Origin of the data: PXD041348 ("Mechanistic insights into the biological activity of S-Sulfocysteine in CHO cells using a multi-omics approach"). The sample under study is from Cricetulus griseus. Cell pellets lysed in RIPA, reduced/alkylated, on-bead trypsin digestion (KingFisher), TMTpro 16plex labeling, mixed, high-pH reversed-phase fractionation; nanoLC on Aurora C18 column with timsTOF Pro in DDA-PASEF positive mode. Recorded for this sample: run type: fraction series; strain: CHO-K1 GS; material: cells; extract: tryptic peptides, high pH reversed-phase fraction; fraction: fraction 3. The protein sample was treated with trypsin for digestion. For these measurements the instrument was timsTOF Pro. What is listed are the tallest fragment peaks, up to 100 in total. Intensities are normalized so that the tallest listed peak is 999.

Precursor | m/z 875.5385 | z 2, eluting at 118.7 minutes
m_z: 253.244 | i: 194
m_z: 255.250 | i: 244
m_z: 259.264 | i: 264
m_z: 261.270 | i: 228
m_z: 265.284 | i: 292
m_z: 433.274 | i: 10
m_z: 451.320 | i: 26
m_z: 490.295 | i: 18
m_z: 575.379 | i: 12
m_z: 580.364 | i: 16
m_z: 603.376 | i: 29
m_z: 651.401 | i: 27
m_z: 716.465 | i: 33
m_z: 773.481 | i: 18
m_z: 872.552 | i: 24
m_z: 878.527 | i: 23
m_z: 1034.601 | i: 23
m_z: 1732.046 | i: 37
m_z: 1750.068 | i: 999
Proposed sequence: (tmtpro)-QGLLGVNIAEK(tmtpro), probability 90%
Chemical formula: C66[13C]14H138N16[15N]4O22
Matched intensity: 49%
Taxon: Cricetulus griseus
Annotated peaks: 451.32 = y1 +K(tmtpro); 580.36 = y2 +E; 651.40 = y3 +A; 878.53 = y5 +NI; 433.27 = b1 +(tmtpro)-Q; 490.30 = b2 +G; 603.38 = b3 +L; 716.47 = b4 +L; 773.48 = b5 +G; 872.55 = b6 +V; 575.38 = a3; 1750.07 = precursor